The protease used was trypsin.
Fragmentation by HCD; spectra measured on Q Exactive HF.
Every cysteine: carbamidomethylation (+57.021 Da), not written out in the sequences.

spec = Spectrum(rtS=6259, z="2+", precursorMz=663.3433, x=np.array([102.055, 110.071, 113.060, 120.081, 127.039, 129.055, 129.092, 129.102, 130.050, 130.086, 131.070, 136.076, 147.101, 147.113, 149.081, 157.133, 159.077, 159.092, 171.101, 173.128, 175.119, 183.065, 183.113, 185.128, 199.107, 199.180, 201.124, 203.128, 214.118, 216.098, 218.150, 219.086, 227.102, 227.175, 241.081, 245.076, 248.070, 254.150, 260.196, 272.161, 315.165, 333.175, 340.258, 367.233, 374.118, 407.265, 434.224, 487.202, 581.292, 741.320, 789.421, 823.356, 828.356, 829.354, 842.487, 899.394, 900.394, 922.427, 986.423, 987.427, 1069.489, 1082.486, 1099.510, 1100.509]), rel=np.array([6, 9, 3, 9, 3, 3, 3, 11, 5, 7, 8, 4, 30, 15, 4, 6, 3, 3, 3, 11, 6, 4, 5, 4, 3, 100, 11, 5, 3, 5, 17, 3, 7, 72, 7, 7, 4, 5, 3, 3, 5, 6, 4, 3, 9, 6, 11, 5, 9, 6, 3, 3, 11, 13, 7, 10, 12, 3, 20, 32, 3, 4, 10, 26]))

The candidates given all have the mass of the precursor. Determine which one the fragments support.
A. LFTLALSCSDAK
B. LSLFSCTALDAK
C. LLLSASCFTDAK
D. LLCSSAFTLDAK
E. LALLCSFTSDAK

C, i.e. LLLSASCFTDAK. For the b and y ions, the match counts are 3 for A, 4 for B, 12 for C, 5 for D and 4 for E.

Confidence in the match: 0.99
Identified fragments: y1 at 147.113, y2 at 218.150, y3 at 333.175, y4 at 434.224, y5 at 581.292, y6 at 741.320, y7 at 828.356, y8 at 899.394, y9 at 986.423, y10 at 1099.510, b2 at 227.175, b3 at 340.258, y1-H2O at 129.102, y1-NH3 at 130.086, y2-NH3 at 201.124, y3-H2O at 315.165, y10-NH3 at 1082.486, a2 at 199.180, internal SA at 159.077, internal SC at 248.070, internal LSA-H2O at 254.150, internal LSA at 272.161, imm. F at 120.081